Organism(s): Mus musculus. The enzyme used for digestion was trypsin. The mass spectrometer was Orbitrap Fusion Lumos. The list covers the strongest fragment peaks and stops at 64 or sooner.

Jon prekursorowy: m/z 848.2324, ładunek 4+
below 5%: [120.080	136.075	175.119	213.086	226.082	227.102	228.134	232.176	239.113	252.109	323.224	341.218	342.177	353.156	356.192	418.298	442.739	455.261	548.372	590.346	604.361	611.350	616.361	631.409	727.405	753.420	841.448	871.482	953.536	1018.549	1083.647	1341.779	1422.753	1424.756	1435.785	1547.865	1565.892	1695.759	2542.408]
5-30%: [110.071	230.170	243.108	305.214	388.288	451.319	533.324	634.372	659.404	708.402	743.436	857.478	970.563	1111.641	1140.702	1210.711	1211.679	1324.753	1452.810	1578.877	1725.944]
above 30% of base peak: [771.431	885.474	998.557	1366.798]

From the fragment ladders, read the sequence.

Converting the precursor at m/z 848.2324 (4+) to neutral mass gives 3388.900 Da.

y ions, from the C-terminus, starting at water plus a proton (19.018):
y1 451.319: +432.301 = K(+304.21)
y2 611.350: +160.031 = C(+57.02)
y3 708.402: +97.052 = P
y4 1140.702: +432.300 = K(+304.21)
y6 1366.798: +226.096 = a mass that would fit E + P
y8 1578.877: +212.079 = a mass that would fit D + P
y9 1725.944: +147.067 = F
Step from the last y ion to MH+: 1663.96 = unidentified residues

b ladder (N-terminus first), start = proton (1.007):
b1 418.298: +417.291 = L/I with the terminal +304.21
b2 533.324: +115.026 = D
b3 634.372: +101.048 = T
b4 771.431: +137.059 = H
b5 885.474: +114.043 = N
b6 998.557: +113.083 = L/I
b7 1111.641: +113.084 = L/I
b8 1210.711: +99.070 = V
b9 1324.753: +114.042 = N
b10 1452.810: +128.057 = Q
b11 1565.892: +113.082 = L/I

Given the precursor mass, the b ion at 1565.892 and the y ion at 1725.944 break bonds that are 99.08 apart: V

Combined: (+304.21)-LDTHNLLVNQLVF<gap 212.079><gap 226.096>K(+304.21)PC(+57.02)K(+304.21). These steps give only the mass of each gap. L = Leu or Ile.

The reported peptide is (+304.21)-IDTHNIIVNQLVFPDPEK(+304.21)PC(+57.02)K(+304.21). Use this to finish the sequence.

Gap 212.079 -> PD (212.080)
Gap 226.096 -> PE (226.095)
Peptide mass: 3388.900 Da (calculated).

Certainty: 0.99
Fragment matches: {"110.071": "H immonium", "120.080": "F immonium", "213.086": "internal-PD", "227.102": "internal-PE", "228.134": "internal-NI", "239.113": "internal-TH", "243.108": "internal-NQ", "252.109": "internal-HN", "305.214": "whole tag", "341.218": "internal-NII", "342.177": "internal-VNQ", "353.156": "internal-THN", "356.192": "internal-NQL", "418.298": "b(1)", "451.319": "y(1)", "455.261": "internal-IVNQ", "533.324": "b(2)", "611.350": "y(2)", "616.361": "b(3)-H2O", "634.372": "b(3)", "659.404": "internal-PEK(+304.21)", "708.402": "y(3)", "727.405": "y(13)^3+", "743.436": "a(4)", "753.420": "b(4)-H2O", "771.431": "b(4)", "857.478": "a(5)", "871.482": "internal-PDPEK(+304.21)", "885.474": "b(5)", "970.563": "a(6)", "998.557": "b(6)", "1083.647": "a(7)", "1111.641": "b(7)", "1140.702": "y(4)", "1210.711": "b(8)", "1324.753": "b(9)", "1366.798": "y(6)", "1435.785": "b(10)-NH3", "1452.810": "b(10)", "1565.892": "b(11)", "1578.877": "y(8)", "1725.944": "y(9)"}